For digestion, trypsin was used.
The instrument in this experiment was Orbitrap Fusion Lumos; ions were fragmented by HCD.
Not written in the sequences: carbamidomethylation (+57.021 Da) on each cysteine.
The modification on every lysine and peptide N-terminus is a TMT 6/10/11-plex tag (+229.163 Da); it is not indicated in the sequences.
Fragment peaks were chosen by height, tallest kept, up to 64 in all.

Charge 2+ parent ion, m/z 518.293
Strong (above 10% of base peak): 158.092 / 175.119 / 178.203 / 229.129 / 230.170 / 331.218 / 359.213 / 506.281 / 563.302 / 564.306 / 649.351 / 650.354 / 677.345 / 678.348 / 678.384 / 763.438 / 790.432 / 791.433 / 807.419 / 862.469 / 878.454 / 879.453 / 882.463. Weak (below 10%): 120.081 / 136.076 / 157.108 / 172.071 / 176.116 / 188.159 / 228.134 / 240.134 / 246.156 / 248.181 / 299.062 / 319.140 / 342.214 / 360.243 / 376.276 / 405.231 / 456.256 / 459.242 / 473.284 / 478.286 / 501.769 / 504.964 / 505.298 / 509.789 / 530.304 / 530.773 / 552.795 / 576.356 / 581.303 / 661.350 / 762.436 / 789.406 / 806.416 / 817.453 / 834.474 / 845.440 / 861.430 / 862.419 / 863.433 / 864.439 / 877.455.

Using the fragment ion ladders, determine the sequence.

The neutral mass calculated from the precursor m/z 518.293 and charge 2+ is 1034.571 Da.

The y-ion series, read from the C-terminus, with a start of 19.018 (water plus a proton):
y1 175.119: +156.101 = R
y2 246.156: +71.037 = A
y4 473.284: +227.128 = possibly A + R, or L/I + N, or Q + V
y5 530.304: +57.020 = G
Subtract the last y ion from the whole peptide (MH+): 505.27 = possibly E + F, after taking off the terminal +229.16

b ladder, starting at 1.007 for a proton, read from the N-terminus:
b1 359.213: +358.206 = E with the terminal +229.16
b2 506.281: +147.068 = F
b3 563.302: +57.021 = G
b4 677.345: +114.043 = N
b5 790.432: +113.087 = L/I
Gap from the last b ion to MH+ - H2O: 227.14 = possibly A + R, or L/I + N, or Q + V

EFGNLAR, calculated mass 1034.571 Da, is the peptide that was matched. Telling L from I takes more than these masses.

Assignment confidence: secure
Peak labels: 120.081 -> imm. F | 157.108 -> y(1)-H2O | 158.092 -> y(1)-NH3 | 175.119 -> y(1) | 229.129 -> y(2)-NH3 | 230.170 -> tag ion | 246.156 -> y(2) | 319.140 -> int(FGN) | 331.218 -> a(1) | 342.214 -> y(3)-NH3 | 359.213 -> b(1) | 456.256 -> y(4)-NH3 | 473.284 -> y(4) | 478.286 -> a(2) | 506.281 -> b(2) | 530.304 -> y(5) | 563.302 -> b(3) | 649.351 -> a(4) | 677.345 -> b(4) | 762.436 -> a(5) | 790.432 -> b(5)